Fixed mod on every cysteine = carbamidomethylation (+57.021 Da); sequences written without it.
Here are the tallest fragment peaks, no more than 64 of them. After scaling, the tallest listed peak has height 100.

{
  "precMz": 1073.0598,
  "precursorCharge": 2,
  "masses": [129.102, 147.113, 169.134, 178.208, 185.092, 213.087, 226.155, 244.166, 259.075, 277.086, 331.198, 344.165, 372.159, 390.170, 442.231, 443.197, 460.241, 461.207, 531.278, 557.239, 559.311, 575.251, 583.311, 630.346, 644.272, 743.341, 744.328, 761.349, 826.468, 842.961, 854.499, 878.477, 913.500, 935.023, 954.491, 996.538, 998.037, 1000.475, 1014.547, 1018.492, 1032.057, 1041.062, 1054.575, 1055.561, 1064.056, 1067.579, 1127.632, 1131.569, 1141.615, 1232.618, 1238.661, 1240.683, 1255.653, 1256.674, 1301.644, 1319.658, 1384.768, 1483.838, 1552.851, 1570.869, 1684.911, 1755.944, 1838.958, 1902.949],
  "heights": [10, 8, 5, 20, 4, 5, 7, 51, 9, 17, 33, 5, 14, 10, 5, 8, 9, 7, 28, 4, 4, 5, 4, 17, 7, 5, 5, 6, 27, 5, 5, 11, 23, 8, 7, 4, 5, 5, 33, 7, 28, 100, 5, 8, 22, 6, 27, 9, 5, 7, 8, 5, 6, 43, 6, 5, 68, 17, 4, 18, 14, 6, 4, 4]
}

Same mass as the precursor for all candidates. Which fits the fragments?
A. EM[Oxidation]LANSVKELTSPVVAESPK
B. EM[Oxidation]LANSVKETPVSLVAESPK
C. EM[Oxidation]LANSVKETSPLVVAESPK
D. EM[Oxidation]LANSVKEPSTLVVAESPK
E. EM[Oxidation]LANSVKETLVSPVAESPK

Candidate A: EM[Oxidation]LANSVKELTSPVVAESPK. In terms of matched b and y ions, the counts are 28 for A, 22 for B, 22 for C, 22 for D and 24 for E.

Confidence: 99%
Interpreted peaks:
- y1-H2O, 129.102
- y1, 147.113
- int SP, 185.092
- b2-CH4SO, 213.087
- y2-H2O, 226.155
- y2, 244.166
- b2-H2O, 259.075
- b2, 277.086
- y3, 331.198
- b3-H2O, 372.159
- b3, 390.170
- y4-H2O, 442.231
- b4-H2O, 443.197
- y4, 460.241
- b4, 461.207
- y5, 531.278
- b5-H2O, 557.239
- b5, 575.251
- int PVVAES, 583.311
- y6, 630.346
- b6-H2O, 644.272
- b7-H2O, 743.341
- b7-NH3, 744.328
- b7, 761.349
- y8, 826.468
- y16++, 842.961
- y17++, 878.477
- y9, 913.500
- y18++, 935.023
- b9-CH4SO, 954.491
- y10-H2O, 996.538
- b9-H2O, 1000.475
- y10, 1014.547
- b9, 1018.492
- parent-CH4SO++, 1041.062
- parent-H2O++, 1064.056
- b10-CH4SO, 1067.579
- y11, 1127.632
- b10, 1131.569
- b11, 1232.618
- y12-H2O, 1238.661
- b12-CH4SO, 1255.653
- y12, 1256.674
- b12-H2O, 1301.644
- b12, 1319.658
- y13, 1384.768
- y14, 1483.838
- y15-H2O, 1552.851
- y15, 1570.869
- y16, 1684.911
- y17, 1755.944